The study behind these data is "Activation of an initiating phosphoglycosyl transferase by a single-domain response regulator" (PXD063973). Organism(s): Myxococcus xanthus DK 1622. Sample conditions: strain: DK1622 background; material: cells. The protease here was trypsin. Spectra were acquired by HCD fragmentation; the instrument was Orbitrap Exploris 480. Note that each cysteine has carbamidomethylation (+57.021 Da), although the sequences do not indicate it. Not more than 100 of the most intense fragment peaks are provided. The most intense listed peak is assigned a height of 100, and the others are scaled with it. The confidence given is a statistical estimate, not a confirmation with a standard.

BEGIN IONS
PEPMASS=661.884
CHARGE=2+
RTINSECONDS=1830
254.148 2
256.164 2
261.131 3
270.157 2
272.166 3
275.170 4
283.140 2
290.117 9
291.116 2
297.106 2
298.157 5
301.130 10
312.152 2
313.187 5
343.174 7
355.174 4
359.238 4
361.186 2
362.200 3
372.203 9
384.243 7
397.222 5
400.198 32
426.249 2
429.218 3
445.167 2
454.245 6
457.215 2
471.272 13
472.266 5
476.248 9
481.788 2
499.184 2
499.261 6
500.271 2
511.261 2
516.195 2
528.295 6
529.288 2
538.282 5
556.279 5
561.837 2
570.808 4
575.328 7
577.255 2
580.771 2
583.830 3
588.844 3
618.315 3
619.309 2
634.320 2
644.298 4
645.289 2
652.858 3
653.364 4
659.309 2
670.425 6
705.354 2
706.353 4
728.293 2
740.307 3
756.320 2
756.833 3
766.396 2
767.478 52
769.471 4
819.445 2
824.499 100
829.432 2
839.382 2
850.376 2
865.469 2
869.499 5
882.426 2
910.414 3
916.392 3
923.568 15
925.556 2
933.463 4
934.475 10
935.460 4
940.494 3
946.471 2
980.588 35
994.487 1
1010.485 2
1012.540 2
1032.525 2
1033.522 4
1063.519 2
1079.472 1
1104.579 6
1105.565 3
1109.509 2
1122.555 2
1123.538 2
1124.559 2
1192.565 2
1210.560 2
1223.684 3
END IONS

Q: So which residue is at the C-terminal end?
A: Residue: arginine (R).

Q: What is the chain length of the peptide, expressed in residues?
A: Length: 13 residues.

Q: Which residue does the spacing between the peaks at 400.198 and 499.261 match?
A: The gap comes to 99.063. The residue that fits is valine (V), residue mass 99.068.

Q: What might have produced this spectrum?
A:
1. VGWGVGPPTIIAR 99%

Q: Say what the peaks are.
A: 254.15 = internal VGP; 301.13 = internal GWG; 343.17 = b3; 359.24 = y3; 372.20 = a4; 384.24 = y7^2; 400.20 = b4; 471.27 = a5; 481.79 = y10-H2O^2; 499.26 = b5; 538.28 = b6-H2O; 575.33 = y11-NH3^2; 583.83 = y11^2; 653.36 = parent-NH3^2; 670.43 = y6; 767.48 = y7; 824.50 = y8; 923.57 = y9; 980.59 = y10; 1223.68 = y12
Further peaks fit a co-eluting peptide: SMAVDLAMEVAGK [z=2] - 275.17 = y3; 290.12 = b3; 634.32 = y6; 705.35 = y7